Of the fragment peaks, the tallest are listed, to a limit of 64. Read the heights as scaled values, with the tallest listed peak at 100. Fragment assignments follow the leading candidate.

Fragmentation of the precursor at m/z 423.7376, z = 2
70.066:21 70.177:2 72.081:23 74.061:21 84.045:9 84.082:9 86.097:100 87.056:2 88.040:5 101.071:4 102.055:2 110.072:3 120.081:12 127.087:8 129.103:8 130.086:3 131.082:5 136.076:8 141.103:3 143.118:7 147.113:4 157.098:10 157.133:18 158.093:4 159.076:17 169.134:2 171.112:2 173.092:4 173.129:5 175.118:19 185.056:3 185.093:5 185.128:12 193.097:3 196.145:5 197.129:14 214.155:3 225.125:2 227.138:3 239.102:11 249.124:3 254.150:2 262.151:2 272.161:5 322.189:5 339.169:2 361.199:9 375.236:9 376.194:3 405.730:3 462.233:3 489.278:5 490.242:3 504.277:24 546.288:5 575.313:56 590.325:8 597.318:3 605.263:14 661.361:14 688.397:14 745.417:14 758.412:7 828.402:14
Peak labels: 74.061 -> a(1), 84.045 -> Imm-E-H2O, 86.097 -> Imm-L/I, 102.055 -> Imm-E, 131.082 -> a(2), 143.118 -> internal GL-CO, 157.133 -> internal LA-CO, 158.093 -> y(1)-NH3, 159.076 -> b(2), 171.112 -> internal GL, 175.118 -> y(1), 185.128 -> internal LA, 254.150 -> b(3)-H2O, 272.161 -> b(3), 375.236 -> y(3), 504.277 -> y(4), 575.313 -> y(5), 688.397 -> y(6), 745.417 -> y(7)
Sequences that fit:
1. TGLAESLR, 99%
PTMs: none
Chemical formula: C35H63N11O13
Precursor mass error: -0.0 ppm
Explained intensity: 54%
From protein: DNA polymerase III subunit alpha (dnaE, Q9HXZ1)
Stretches of unproven order: S6-L7

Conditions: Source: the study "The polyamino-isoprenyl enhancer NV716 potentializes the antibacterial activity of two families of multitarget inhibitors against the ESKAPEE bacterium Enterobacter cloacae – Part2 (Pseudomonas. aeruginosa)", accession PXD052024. Sampled organism(s): Pseudomonas aeruginosa BWHPSA046. Conditions of this sample: strain: PAO1; material: total cell lysate; extract: streptavidin enrichment of desthiobiotin-clicked proteins. Proteins were subjected to digestion with trypsin. Tandem mass spectra were obtained on Q Exactive Plus. The peak lists were processed by MaxQuant, which moves fragments of known charge to their 1+ m/z.